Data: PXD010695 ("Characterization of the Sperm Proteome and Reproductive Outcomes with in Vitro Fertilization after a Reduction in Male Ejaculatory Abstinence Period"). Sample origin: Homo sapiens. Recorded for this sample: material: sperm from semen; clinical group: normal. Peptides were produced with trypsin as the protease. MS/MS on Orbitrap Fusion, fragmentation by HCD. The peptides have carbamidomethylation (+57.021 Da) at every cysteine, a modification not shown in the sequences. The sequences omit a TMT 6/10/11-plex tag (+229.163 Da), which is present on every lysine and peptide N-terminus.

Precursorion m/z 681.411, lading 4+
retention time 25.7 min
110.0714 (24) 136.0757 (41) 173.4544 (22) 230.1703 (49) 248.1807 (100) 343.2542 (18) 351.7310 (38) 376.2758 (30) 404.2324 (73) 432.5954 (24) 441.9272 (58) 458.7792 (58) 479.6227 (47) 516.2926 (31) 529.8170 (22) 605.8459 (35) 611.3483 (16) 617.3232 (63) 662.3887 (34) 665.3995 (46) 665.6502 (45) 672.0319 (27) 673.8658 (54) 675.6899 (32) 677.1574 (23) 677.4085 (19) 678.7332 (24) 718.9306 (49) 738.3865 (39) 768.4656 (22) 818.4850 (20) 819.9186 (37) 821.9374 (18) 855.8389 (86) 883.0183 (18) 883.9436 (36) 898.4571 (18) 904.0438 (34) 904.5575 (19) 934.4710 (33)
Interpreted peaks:
Y immonium: 136.0757
intact tag: 230.1703
b2++: 351.7310
y1: 376.2758
b4++: 458.7792
b6++: 529.8170
b7++: 611.3483
parent-NH3++++: 677.1574
parent-NH3++++ M+1: 677.4085
b12+++: 678.7332
y5: 818.4850
y12++: 904.0438
First choice: KDVDAAYLNKVELEAK
Match confidence: 0.90
Modified residues: only the fixed ones
Calculated monoisotopic mass: 2721.6088 Da
Intensity explained: 25%
Cleavages seen: 7 of 15
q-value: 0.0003
From protein: Keratin, type II cytoskeletal 4 (KRT4, P19013)
Position in protein: 246-261
Organism: Homo sapiens
Precursor neutral mass: 2721.615 Da